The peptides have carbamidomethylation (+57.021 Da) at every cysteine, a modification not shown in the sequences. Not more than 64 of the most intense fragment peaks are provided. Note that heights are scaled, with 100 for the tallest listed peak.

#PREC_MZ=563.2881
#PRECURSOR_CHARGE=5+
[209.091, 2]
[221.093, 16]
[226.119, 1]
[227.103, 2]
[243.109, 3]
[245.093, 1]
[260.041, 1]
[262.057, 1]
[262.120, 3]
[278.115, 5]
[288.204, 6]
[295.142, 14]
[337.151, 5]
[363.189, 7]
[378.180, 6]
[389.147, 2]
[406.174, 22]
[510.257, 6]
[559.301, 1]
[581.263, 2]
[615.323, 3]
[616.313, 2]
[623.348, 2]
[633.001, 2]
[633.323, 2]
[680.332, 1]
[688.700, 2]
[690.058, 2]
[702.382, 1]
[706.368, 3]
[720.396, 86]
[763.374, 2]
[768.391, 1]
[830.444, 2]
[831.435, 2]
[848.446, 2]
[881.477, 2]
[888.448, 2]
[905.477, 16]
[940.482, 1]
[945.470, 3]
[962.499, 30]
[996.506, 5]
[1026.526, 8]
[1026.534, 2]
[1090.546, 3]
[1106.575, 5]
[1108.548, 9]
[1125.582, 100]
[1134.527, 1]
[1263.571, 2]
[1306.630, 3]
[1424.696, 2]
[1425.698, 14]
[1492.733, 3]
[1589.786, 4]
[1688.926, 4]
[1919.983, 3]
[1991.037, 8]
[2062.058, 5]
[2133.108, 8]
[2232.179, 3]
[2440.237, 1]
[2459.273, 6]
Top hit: EPQPEVAAAEEEKLHKPPADSGVDLR
How sure: very likely, 90%
Calculated mass: 2811.4039 Da | Error: +0.1 ppm | Matched intensity: 11% | Backbone bonds with an ion: 8 of 25 | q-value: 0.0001 | Protein match: Monocarboxylate transporter 4 (SLC16A3, O15427) | Residues: 416-441 | Taxon: Homo sapiens | Precursor neutral mass: 2811.404 Da
What each peak is:
mz,ion
288.204,y2
1026.526,y10
1919.983,y17
1991.037,y18
2062.058,y19
2133.108,y20
2232.179,y21
227.103,b2
581.263,b5
680.332,b6
2440.237,y23-H2O
209.091,b2-H2O
337.151,b3-H2O

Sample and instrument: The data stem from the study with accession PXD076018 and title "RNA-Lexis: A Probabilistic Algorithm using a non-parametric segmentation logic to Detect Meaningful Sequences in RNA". The specimen is from Homo sapiens. Peptides were produced with trypsin as the protease. Spectrometer: Orbitrap Exploris 480. These are deconvoluted peaks, so an ion of higher charge, the precursor included, can appear at its 1+ m/z.